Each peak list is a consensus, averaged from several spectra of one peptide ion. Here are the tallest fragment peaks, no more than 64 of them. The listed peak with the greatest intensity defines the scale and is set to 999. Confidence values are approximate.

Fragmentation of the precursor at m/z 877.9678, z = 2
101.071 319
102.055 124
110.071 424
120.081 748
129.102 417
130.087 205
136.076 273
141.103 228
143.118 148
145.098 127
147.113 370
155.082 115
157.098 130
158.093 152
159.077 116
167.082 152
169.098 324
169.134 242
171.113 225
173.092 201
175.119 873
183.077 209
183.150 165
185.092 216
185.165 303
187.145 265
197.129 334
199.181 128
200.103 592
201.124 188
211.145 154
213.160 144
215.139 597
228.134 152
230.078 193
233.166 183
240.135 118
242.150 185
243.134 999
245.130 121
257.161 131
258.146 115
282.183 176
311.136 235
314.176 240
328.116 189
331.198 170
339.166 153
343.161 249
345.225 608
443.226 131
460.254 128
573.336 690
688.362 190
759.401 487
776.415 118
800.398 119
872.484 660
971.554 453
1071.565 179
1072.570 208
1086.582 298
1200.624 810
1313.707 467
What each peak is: 101.07: Imm-Q, 102.06: Imm-E, 143.12: AV-CO internal, 158.09: y1-NH3, 171.11: AV internal, 175.12: y1, 185.17: VI-CO internal, 200.10: AQ internal, 213.16: VI internal, 215.14: a2, 228.13: LN internal, 230.08: ND internal, 242.15: QL internal, 243.13: b2, 257.16: y2-NH3, 343.16: LND internal, 345.23: y3, 443.23: y4-NH3, 460.25: y4, 573.34: y5, 688.36: y6, 759.40: y7, 872.48: y8, 971.55: y9, 1086.58: y10, 1200.62: y11, 1313.71: y12
Ranked matches:
1) IEAQLNDVIADLDAVR	75%
2) IEAQLNN[Deamidated]VIADLDAVR	15%

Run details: Taxonomy: Escherichia coli. Peptide fragmentation: HCD.